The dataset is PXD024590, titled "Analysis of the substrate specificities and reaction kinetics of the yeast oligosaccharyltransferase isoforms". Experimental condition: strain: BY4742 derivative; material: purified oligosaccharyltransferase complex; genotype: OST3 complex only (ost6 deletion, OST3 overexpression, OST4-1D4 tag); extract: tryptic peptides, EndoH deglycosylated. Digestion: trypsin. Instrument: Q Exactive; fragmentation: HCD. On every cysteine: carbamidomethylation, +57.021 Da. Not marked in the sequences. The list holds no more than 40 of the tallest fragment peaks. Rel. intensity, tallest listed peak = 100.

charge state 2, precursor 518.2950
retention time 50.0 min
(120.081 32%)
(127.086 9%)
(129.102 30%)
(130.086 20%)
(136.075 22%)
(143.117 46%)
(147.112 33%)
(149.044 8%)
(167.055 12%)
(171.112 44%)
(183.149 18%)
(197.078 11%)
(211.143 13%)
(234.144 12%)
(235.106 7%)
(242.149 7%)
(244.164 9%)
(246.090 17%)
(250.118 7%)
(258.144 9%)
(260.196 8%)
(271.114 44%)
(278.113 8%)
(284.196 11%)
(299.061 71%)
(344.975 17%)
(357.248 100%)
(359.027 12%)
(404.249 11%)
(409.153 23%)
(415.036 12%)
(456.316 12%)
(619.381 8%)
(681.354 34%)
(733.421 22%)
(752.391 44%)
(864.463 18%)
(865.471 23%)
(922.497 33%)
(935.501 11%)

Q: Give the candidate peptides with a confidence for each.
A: LGLAYNGLSK 99%

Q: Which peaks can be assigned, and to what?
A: y1-H2O+ at 129.102, y1-NH3+ at 130.086, immonium Y at 136.075, a2+ at 143.117, y1+ at 147.112, b2+ at 171.112, y2+ at 234.144, internal GLA at 242.149, internal GLS at 258.144, b3+ at 284.196, y4+ at 404.249, y6+ at 681.354, y7+ at 752.391, y8+ at 865.471, y9+ at 922.497